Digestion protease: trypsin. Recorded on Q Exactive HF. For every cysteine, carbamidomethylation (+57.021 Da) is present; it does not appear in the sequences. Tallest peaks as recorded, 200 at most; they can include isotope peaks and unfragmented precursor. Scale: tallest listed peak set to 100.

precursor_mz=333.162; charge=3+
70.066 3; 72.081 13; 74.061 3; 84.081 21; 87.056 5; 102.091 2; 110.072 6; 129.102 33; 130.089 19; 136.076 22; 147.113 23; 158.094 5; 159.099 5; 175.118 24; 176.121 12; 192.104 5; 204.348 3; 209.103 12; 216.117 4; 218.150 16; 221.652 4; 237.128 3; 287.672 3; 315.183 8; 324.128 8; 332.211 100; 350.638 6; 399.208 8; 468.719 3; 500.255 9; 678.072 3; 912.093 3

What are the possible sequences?
AHDENNVAK
ID confidence: 0.98

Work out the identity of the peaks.
y(1) +K (147.11); y(1)++ (74.06); y(2) +A (218.15); b(2) +AH (209.10); b(3) +D (324.13); y(1)-H2O (129.10); imm V (72.08); imm K-NH3 (84.08); imm N (87.06); imm H (110.07)